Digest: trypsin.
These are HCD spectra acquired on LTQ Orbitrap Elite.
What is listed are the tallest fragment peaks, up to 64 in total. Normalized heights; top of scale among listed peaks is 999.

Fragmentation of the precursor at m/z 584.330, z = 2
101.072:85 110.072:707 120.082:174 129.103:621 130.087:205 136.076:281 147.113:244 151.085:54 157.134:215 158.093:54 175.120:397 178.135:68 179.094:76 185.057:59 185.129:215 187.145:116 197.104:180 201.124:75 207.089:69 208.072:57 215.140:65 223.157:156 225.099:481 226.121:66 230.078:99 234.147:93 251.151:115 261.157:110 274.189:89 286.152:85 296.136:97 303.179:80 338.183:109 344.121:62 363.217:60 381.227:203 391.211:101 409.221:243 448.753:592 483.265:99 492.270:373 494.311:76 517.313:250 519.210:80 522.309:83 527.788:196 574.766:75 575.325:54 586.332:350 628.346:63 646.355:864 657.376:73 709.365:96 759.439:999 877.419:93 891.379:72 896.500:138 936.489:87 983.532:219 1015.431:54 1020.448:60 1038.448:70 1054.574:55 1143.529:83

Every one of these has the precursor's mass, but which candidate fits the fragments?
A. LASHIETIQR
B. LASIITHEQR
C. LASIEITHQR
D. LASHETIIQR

A fits best. Series b and y, matched ions: 14 for A, 9 for B, 9 for C and 11 for D.

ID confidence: 99%
Matched peaks: [(175.120, "y1"), (303.179, "y2"), (517.313, "y4"), (646.355, "y5"), (759.439, "y6"), (896.500, "y7"), (448.753, "y7²⁺"), (983.532, "y8"), (492.270, "y8²⁺"), (1054.574, "y9"), (527.788, "y9²⁺"), (185.129, "b2"), (409.221, "b4"), (522.309, "b5"), (158.093, "y1-NH3"), (286.152, "y2-NH3"), (628.346, "y5-H2O"), (483.265, "y8-H2O²⁺"), (391.211, "b4-H2O"), (157.134, "a2"), (381.227, "a4"), (494.311, "a5"), (575.325, "precursor-H2O²⁺"), (187.145, "internal TI-CO"), (197.104, "internal SH-CO"), (207.089, "internal SH-H2O"), (215.140, "internal TI"), (223.157, "internal HI-CO"), (225.099, "internal SH"), (251.151, "internal HI"), (296.136, "internal ASH"), (338.183, "internal SHI"), (101.072, "Imm-Q"), (110.072, "Imm-H")]